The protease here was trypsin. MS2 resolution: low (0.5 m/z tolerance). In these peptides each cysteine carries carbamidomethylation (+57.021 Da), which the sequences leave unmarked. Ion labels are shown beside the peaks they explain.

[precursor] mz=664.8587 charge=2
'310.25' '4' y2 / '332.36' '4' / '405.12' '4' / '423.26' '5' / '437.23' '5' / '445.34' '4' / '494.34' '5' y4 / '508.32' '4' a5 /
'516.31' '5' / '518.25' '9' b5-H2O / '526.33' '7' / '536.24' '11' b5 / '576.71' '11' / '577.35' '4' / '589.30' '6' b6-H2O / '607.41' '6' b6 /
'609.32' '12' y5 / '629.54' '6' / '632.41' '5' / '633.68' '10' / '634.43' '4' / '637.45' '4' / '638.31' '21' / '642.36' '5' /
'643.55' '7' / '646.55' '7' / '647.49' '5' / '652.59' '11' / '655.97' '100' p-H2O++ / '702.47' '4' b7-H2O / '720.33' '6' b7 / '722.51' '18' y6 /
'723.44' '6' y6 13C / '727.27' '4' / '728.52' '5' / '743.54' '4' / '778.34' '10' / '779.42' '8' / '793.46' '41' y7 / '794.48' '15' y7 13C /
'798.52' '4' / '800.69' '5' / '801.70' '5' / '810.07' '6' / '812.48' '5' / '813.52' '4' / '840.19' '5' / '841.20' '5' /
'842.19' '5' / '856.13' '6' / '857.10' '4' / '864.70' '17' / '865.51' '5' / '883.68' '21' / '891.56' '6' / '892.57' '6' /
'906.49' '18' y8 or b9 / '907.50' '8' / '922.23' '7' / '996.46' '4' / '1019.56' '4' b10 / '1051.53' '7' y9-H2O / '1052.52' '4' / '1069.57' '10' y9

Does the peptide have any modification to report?
No, none.

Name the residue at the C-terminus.
Lysine, K.

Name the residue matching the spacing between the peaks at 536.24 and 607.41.
The gap comes to 71.17. The residue that fits is alanine (A), residue mass 71.04.

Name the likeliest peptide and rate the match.
TGTYIALDALYK (0.98)

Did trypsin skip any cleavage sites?
No site was missed.

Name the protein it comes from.
protein-tyrosine-phosphatase (A0A8W8MG27), residues 758 to 769 (shared; other genes: 14).

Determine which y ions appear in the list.
y2, y4, y5, y6, y7 and y9.